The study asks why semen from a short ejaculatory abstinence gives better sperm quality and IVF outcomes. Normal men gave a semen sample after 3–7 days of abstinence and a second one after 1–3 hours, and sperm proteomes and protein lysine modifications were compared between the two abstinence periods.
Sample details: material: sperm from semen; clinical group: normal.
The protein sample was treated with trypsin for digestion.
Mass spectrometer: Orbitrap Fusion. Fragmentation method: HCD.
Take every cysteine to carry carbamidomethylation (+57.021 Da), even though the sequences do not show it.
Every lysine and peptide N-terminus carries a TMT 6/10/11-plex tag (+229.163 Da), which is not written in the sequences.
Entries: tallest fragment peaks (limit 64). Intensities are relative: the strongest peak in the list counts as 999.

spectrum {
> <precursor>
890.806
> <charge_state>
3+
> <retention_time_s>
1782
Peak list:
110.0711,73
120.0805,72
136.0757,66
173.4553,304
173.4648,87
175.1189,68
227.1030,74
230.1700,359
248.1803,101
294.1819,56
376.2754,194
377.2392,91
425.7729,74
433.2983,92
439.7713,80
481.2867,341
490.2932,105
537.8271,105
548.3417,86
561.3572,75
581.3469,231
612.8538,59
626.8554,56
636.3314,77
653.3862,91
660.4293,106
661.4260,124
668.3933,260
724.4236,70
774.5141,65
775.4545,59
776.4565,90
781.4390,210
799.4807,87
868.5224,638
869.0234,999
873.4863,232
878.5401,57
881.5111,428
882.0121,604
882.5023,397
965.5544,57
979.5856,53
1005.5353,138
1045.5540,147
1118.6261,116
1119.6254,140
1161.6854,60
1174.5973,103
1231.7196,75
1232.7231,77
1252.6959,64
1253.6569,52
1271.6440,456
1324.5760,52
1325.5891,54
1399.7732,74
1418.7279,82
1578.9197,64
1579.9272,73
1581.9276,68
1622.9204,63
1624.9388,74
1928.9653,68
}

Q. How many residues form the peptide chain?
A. 19 residues in total.

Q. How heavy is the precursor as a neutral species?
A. From (m/z − 1.00728) × 3 we get 2669.396 Da.

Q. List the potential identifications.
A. ITHSPLTICFPEYTGANKY 0.99

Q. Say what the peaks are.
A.
- y9, 1271.6440
- y6, 882.5023
- intact tag, 230.1700
- b7-H2O++, 481.2867
- b4, 668.3933
- y5, 781.4390
- y7, 1045.5540
- b8-H2O++, 537.8271
- b7++, 490.2932
- y8, 1174.5973
- y3, 653.3862
- y10, 1418.7279
- b6++, 439.7713
- y9++, 636.3314
- b10, 1399.7732
- imm(H), 110.0711
- imm(F), 120.0805
- y4, 724.4236
- b15-H2O, 1928.9653
- imm(Y), 136.0757
- b9, 1252.6959
- b6, 878.5401
- b9++, 626.8554
- b7, 979.5856
- y9-H2O, 1253.6569

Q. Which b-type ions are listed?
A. b4, b6, b7, b9 and b10.

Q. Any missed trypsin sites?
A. 1 skipped, after K18.

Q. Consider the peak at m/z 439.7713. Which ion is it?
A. mz=439.7713; ion=b6++; description=the first 6 residues (ITHSPL), charge 2+